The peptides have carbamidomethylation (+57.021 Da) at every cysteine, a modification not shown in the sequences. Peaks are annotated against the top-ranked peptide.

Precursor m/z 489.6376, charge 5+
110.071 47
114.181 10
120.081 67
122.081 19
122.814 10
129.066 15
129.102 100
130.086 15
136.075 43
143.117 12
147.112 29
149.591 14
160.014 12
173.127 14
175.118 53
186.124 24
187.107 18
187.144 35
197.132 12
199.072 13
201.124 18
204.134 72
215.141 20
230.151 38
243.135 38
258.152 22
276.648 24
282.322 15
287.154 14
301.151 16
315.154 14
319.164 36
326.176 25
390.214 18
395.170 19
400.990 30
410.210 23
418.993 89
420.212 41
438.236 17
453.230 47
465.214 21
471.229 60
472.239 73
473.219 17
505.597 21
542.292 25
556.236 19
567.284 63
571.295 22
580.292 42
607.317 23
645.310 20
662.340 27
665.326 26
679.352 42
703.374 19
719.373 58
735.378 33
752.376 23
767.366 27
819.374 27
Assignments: 110.071 (immonium H); 120.081 (immonium F); 129.102 (y1-H2O); 130.086 (y1-NH3); 147.112 (y1); 186.124 (b2); 187.107 (y2-NH3); 204.134 (y2); 301.151 (y3-H2O); 319.164 (y3); 395.170 (int EQH); 420.212 (y4); 438.236 (b8-H2O++); 453.230 (b12+++); 465.214 (int PTHE); 567.284 (y5); 580.292 (b5); 679.352 (b6)
Best hit: GKEQHVTLPTHEVGESM(ox)FTDGK via the M+1 peak
Match probability: 85%
Alternative assignments: another sequence or form, 15%
Modifications: oxidation on M17
Formula: C104H163N29O37S
Calculated monoisotopic mass: 2442.1485 Da
Matched intensity: 38%
Cleavages seen: 9 of 21
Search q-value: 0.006
Neutral mass: 2443.152 Da (M+1 peak)

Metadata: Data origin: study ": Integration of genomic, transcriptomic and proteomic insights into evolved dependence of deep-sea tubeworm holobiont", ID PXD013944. Conditions of this sample: organism: Paraescarpia echinospica with endosymbiont; material: trophosome; setting: deep-sea cold seep. Protease for the digest: trypsin. Measurements were performed with LTQ Orbitrap as the instrument.